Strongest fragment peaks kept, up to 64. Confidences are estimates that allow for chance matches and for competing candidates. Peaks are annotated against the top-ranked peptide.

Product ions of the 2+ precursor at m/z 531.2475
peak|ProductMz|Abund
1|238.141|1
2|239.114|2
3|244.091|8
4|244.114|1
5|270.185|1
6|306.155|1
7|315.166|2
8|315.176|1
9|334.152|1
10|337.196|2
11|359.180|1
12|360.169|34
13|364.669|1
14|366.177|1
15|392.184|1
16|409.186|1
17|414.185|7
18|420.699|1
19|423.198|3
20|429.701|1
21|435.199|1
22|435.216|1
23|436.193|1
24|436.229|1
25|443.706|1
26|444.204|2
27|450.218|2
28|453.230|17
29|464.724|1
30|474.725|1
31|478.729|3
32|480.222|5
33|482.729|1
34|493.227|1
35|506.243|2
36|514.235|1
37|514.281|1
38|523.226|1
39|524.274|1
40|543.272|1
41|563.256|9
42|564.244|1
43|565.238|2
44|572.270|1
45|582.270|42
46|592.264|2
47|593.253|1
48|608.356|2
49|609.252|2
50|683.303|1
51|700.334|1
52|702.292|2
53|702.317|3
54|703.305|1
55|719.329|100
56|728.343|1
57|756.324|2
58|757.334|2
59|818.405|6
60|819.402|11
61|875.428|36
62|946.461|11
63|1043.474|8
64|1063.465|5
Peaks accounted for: y2 at 306.155 | y3 at 453.230 | y4 at 582.270 | y5 at 719.329 | y5^2 at 360.169 | y6 at 818.405 | y7 at 875.428 | y8 at 946.461 | b3 at 244.091 | b5 at 480.222 | b6 at 609.252 | b7 at 756.324 | y3-H2O at 435.216 | y3-NH3 at 436.193 | y4-NH3 at 565.238 | y5-NH3 at 702.292 | y7-NH3^2 at 429.701 | y8-H2O^2 at 464.724 | int(VHE) at 366.177 | int(GVHE) at 423.198
Peptide candidates:
- DAGVHEFMR (0.99)
Molecular formula: C45H68N14O14S | Precursor error: +4.2 ppm | Share of listed intensity explained: 73% | Cleavages seen: 7 of 8 | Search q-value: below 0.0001 | From protein: Two-component receiver protein CleD (cleD, A0A0H3CCM2) | Protein positions: 114-122 | Species: Caulobacter vibrioides | Observed mass: 1060.480 Da

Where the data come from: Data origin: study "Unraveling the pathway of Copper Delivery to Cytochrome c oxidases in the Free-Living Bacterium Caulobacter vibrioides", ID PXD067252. Taxon: Caulobacter vibrioides NA1000. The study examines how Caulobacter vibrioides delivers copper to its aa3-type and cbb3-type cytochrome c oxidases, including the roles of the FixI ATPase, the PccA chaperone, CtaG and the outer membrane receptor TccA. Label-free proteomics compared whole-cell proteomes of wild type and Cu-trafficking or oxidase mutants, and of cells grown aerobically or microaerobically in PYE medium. Conditions of this sample: strain: NA1000; material: whole cells. The enzyme used for digestion was trypsin. Run on timsTOF Pro.